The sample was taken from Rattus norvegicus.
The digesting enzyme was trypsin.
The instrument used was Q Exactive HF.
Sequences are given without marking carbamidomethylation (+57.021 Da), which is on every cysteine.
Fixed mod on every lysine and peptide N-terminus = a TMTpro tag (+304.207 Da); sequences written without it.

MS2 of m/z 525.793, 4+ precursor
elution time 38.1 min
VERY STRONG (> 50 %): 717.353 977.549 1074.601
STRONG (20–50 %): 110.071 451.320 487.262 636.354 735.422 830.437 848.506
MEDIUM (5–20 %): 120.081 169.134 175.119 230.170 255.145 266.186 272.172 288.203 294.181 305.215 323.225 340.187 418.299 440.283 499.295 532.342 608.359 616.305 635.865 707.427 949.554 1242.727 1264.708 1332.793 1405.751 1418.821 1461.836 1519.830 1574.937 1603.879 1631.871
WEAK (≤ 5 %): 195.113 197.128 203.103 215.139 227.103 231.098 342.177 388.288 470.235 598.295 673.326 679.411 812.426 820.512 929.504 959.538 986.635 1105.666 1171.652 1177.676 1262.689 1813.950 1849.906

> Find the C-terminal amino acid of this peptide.
Arginine [R].

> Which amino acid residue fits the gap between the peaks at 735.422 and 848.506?
The peaks are 113.084 apart, matching leucine or isoleucine (L/I) with residue mass 113.084.

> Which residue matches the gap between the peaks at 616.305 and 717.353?
The difference is 101.048, which corresponds to threonine (T), residue mass 101.048.

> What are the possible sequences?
{"GHHVLEPPVITEQSPR": 0.99}

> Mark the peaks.
977.549 = b(6)+ | 1074.601 = b(7)+ | 717.353 = y(6)+ | 735.422 = b(4)+ | 636.354 = b(3)+ | 110.071 = immonium H | 848.506 = b(5)+ | 830.437 = y(7)+ | 487.262 = y(4)+ | 616.305 = y(5)+ | 499.295 = b(2)+ | 294.181 = internal PPV | 255.145 = y(2)-NH3+ | 707.427 = a(4)+ | 305.215 = tag ion | 949.554 = a(6)+ | 608.359 = a(3)+ | 175.119 = y(1)+ | 272.172 = y(2)+ | 635.865 = b(9)++ | 169.134 = internal PV-CO | 340.187 = internal LEP | 215.139 = internal IT | 203.103 = internal TE-CO | 812.426 = y(7)-H2O+ | 959.538 = b(6)-H2O+ | 197.128 = internal PV | 470.235 = y(4)-NH3+ | 231.098 = internal TE | 598.295 = y(5)-H2O+ | 1171.652 = b(8)+ | 227.103 = internal EP | 820.512 = a(5)+ | 929.504 = y(8)+ | 195.113 = internal PP | 342.177 = y(3)-NH3+

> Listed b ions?
b2, b3, b4, b5, b6, b7, b8 and b9.